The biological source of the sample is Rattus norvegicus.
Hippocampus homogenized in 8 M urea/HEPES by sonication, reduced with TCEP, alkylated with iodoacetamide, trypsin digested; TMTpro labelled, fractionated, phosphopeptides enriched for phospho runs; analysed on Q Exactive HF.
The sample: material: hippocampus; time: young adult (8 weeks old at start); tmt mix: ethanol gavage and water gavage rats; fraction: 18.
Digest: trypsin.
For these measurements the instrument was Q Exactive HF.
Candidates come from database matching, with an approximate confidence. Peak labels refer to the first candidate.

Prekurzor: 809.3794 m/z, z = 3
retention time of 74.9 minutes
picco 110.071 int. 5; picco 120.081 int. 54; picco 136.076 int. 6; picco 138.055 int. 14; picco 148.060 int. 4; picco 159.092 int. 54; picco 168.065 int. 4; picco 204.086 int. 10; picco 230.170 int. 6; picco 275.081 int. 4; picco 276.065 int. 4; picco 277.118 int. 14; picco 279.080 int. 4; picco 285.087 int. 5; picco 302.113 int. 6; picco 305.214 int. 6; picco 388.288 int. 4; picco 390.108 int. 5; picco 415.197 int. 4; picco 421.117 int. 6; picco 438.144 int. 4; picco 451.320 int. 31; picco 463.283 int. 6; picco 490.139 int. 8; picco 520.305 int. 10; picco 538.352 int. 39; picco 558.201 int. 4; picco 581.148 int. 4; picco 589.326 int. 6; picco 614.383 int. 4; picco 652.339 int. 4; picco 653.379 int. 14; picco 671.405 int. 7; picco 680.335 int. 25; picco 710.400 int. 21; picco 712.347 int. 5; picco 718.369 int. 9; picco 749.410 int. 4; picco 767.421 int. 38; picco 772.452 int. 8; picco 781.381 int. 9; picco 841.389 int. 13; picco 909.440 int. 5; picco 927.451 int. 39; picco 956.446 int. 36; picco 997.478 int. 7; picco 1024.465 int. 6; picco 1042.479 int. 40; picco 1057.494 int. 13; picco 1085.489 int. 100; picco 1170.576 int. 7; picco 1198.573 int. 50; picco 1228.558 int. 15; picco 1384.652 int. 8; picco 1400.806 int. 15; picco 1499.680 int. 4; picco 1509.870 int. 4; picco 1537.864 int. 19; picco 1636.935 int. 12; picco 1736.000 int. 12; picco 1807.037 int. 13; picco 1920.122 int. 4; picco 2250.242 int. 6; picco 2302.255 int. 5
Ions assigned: 451.320 y1+ | 538.352 y2+ | 653.379 y3+ | 710.400 y4+ | 767.421 y5+ | 927.451 y6+ | 1042.479 y7+ | 1228.558 y8+ | 463.283 b2+ | 520.305 b3+ | 680.335 b4+ | 956.446 b6+ | 1085.489 b7+ | 1198.573 b8+ | 1384.652 b9+ | 1499.680 b10+ | 749.410 y5-H2O+ | 909.440 y6-H2O+ | 1024.465 y7-H2O+ | 652.339 a4+ | 1057.494 a7+ | 1170.576 a8+ | 275.081 int(C(+57.02)GG) | 276.065 int(DC(+57.02)) | 277.118 int(EF) | 302.113 int(WD) | 390.108 int(DC(+57.02)GG) | 415.197 int(LWD) | 120.081 imm. F | 159.092 imm. W | 305.214 whole tag
Proposed sequence: (+304.21)-GTGC(+57.02)EFELWDC(+57.02)GGDSK(+304.21) (confidence 0.99)
Formula: C91[13C]14H158N22[15N]4O35S2
Monoisotopic mass: 2425.1175 Da
Bond coverage: 13 of 15
Source protein: Intraflagellar transport protein 22 homolog (Ift22, Q5FVJ7)
Observed mass: 2425.116 Da
Stretches of unproven order: G1-T2, E5-F6